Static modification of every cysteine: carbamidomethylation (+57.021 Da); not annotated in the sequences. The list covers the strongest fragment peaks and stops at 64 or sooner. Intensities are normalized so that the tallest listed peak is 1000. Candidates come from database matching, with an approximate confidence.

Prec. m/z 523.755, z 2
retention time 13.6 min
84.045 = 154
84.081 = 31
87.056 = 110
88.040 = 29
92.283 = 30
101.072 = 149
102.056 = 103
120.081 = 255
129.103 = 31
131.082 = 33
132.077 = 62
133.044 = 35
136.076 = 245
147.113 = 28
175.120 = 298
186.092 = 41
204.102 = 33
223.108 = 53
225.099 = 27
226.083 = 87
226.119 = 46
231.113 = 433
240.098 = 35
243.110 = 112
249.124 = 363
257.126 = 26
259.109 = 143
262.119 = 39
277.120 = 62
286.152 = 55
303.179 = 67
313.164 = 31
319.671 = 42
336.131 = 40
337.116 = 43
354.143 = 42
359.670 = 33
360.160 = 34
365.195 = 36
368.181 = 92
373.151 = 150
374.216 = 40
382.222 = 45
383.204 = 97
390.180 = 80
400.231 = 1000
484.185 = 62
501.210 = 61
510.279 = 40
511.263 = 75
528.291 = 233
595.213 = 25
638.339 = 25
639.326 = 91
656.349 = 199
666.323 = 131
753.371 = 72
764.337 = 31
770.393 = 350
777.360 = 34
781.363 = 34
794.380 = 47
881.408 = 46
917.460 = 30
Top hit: EFNQQPQR (0.99)
Chemical formula: C44H67N15O15
Calculated monoisotopic mass: 1045.4941 Da
Intensity explained: 68%
Backbone bonds with an ion: 7 of 7
Protein match: Ribosome recycling factor domain-containing protein (FUG_LOCUS258057, A0A2H3HD52)
Location: 175-182
Precursor neutral mass: 1045.495 Da
Residues the ladder does not order: none
Annotation: y3 400.231 | a2 249.124 | y6 770.393 | y1 175.120 | imm(F) 120.081 | y4 528.291 | y5 656.349 | imm(E-H2O) 84.045 | b3-H2O 373.151 | imm(Q) 101.072 | b2-H2O 259.109 | internal NQ 243.110 | imm(N) 87.056 | a1 102.056 | y3-NH3 383.204 | y5-NH3 639.326 | internal FNQ 390.180 | y4-NH3 511.263 | y6-NH3 753.371 | y2 303.179 | b2 277.120 | b4-H2O 501.210 | y2-NH3 286.152 | internal QP 226.119 | y3-H2O 382.222 | y4-H2O 510.279 | internal FN 262.119 | y7 917.460 | internal QQ 257.126

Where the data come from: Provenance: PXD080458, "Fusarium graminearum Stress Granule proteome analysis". Organism: Fusarium graminearum. Conditions of this sample: extract: stress granule-enriched fraction. Enzyme: trypsin. The instrument in this experiment was Q Exactive.